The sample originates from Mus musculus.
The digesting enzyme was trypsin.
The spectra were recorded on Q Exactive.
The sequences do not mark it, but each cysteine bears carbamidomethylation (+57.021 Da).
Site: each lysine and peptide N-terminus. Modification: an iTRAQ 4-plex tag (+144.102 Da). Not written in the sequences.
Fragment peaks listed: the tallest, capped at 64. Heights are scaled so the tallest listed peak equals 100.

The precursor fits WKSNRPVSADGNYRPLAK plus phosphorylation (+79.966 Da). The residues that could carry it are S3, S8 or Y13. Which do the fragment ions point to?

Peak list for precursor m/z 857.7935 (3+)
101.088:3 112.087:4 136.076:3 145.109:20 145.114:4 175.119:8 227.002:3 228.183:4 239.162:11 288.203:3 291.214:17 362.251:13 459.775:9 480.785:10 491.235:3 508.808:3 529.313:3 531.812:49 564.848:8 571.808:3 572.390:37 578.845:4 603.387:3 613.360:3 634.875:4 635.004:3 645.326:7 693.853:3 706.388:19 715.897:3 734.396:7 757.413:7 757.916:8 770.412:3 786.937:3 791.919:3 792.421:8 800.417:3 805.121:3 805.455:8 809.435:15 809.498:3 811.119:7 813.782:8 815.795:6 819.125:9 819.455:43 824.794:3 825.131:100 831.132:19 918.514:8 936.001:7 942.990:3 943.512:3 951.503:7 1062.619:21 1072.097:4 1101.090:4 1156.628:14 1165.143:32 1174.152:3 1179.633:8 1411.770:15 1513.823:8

S8 carries the modification: WKSNRPVS[+79.9663]ADGNYRPLAK. Judged by b5++ at 480.785, b6++ at 529.313 and b7++ at 578.845, the fit is to S8 and not to S3. On the basis of y8++ at 531.812 and y8 at 1062.619, the site that fits is S8, not Y13.

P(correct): 99%
Marked peaks: y1 = 291.21 | y2 = 362.25 | y4 = 572.39 | y8 = 1062.62 | y8++ = 531.81 | b2 = 603.39 | b5++ = 480.79 | b6++ = 529.31 | b7++ = 578.85 | y13-H3PO4 = 1513.82 | y13-H3PO4++ = 757.41 | y16-H3PO4++ = 936.00 | y17-H3PO4++ = 1072.10 | b8-H3PO4++ = 613.36 | b10-H3PO4 = 1411.77 | b10-H3PO4++ = 706.39 | b12-H3PO4++ = 791.92 | b14-H3PO4++ = 951.50 | parent-H3PO4+++ = 825.13 | internal GNYR = 491.24 | immonium R-NH3 = 112.09 | immonium Y = 136.08 | whole tag = 145.11 | y13-H3PO4++ 13C = 757.92